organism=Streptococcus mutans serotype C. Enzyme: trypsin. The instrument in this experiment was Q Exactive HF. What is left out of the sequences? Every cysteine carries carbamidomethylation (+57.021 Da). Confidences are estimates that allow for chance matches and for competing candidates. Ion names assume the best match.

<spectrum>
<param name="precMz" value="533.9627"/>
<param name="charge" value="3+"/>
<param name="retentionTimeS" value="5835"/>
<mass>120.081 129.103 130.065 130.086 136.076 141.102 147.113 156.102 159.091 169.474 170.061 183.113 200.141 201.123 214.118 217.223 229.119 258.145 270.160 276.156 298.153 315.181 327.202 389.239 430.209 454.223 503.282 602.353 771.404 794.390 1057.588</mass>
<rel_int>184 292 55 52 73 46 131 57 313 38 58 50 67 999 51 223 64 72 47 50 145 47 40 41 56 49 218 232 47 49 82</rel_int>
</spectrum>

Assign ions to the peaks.
147.113 is y1 +K, 276.156 is y2 +E, 389.239 is y3 +L, 503.282 is y4 +N, 602.353 is y5 +V, 1057.588 is y9, 229.119 is b2 +DI, 771.404 is b6, 129.103 is y1-H2O, 130.086 is y1-NH3, 258.145 is y2-H2O, 201.123 is a2, 214.118 is internal VN, 315.181 is internal WK, 327.202 is internal NLV, 430.209 is internal WKD, 159.091 is W immonium

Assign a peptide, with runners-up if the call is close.
DIWKDINLVNLEK
Conf.: confident, 99%